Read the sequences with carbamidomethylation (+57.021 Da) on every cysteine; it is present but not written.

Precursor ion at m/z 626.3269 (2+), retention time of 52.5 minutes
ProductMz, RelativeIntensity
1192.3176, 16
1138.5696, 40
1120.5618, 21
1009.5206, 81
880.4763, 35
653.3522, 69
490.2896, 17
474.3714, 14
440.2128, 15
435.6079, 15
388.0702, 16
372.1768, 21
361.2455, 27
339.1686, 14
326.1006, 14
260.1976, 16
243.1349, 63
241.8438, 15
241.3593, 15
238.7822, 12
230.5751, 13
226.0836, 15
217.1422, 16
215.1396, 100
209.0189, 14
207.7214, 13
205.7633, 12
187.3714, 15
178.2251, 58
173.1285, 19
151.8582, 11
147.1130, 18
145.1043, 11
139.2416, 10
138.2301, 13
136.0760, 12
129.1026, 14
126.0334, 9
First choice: LEENIYETLK
Chance of being right: 0.99
Competing matches: none found
PTMs: none; Theoretical neutral mass: 1250.6394 Da; Precursor mass error: -0.1 ppm; Share of listed intensity explained: 59%; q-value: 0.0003; Source protein: Dynein beta chain, putative (PBANKA_1329200, A0A509ANT6); Residues: 1827-1836; Species: Plasmodium berghei; Precursor neutral mass: 1250.639 Da; Order not shown by the fragments: N4-I5
Ions assigned: y1-H2O at 129.1026; immonium Y at 136.0760; y1 at 147.1130; a2 at 215.1396; b2 at 243.1349; y2 at 260.1976; y3 at 361.2455; b3 at 372.1768; y4 at 490.2896; y5 at 653.3522; y7 at 880.4763; y8 at 1009.5206; y9-H2O at 1120.5618; y9 at 1138.5696

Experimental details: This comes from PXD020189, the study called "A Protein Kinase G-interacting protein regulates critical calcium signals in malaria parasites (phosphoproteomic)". Origin (species): Plasmodium berghei ANKA. Sample conditions: strain: ANKA. The protein sample was treated with trypsin for digestion. Analysis was carried out on Orbitrap Fusion Lumos.